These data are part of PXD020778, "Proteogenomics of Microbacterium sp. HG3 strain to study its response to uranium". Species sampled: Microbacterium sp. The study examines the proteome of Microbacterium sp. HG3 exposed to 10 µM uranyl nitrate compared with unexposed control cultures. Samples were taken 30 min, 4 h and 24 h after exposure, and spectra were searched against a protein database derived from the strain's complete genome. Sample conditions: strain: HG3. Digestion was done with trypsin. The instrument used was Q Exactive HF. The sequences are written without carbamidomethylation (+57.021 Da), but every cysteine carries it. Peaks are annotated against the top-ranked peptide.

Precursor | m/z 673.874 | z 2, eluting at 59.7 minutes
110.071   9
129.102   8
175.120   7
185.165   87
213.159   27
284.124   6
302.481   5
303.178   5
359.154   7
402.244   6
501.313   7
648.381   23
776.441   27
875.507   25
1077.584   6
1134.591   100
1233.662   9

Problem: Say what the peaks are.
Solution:
y11: 1134.591
a2: 185.165
y7: 776.441
b2: 213.159
y8: 875.507
y6: 648.381
y12: 1233.662
y1: 175.120
int. VGSD: 359.154
y5: 501.313
y4: 402.244
y10: 1077.584
y3: 303.178

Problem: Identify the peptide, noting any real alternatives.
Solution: IVGSDVQFVVAGR
P(correct): 0.99

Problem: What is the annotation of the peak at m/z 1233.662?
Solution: The signal at m/z 1233.662 is annotated y12: the last 12 residues (VGSDVQFVVAGR), charge 1+.